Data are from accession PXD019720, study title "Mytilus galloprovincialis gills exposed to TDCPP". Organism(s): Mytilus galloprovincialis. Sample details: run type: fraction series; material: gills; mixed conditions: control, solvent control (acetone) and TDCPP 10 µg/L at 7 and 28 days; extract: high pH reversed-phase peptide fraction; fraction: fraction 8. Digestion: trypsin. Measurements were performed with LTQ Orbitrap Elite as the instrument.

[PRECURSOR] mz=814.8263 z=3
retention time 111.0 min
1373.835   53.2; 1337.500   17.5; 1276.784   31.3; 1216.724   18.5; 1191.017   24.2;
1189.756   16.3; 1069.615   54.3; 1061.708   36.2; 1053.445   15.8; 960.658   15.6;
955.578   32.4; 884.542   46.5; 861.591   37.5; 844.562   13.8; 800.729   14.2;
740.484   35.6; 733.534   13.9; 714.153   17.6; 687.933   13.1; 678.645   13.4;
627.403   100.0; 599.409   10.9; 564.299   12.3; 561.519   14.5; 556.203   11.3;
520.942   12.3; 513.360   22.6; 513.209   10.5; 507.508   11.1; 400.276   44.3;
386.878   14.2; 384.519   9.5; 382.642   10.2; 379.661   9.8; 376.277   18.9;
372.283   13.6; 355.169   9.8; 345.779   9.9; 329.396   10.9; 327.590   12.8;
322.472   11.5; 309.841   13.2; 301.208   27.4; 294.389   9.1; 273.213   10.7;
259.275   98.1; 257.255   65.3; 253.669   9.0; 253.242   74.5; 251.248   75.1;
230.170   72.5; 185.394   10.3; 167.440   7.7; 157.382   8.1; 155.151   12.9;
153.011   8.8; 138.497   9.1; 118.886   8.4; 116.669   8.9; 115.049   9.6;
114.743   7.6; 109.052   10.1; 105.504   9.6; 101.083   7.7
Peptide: [TMT6plex]-AVLNLSGANPSQTVQK[TMT6plex]K[TMT6plex]
Probability: 99%
Close rivals: none
Mods: a TMT 6/10/11-plex tag on the N-terminus, a TMT 6/10/11-plex tag on K16 and a TMT 6/10/11-plex tag on K17
Elemental formula: C99[13C]12H191N26[15N]3O31
Calculated mass: 2441.4574 Da
Precursor error: -0.2 ppm
Share of listed intensity explained: 48%
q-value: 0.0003
Precursor neutral mass: 2441.457 Da
Marked peaks: 230.170 (whole tag) | 273.213 (a1) | 301.208 (b1) | 372.283 (a2) | 376.277 (y1) | 400.276 (b2) | 513.360 (b3) | 599.409 (a4) | 627.403 (b4) | 733.534 (y2) | 740.484 (b5) | 844.562 (y3-NH3) | 861.591 (y3) | 884.542 (b7) | 955.578 (b8) | 960.658 (y4) | 1061.708 (y5) | 1069.615 (b9) | 1189.756 (y6) | 1276.784 (y7) | 1373.835 (y8)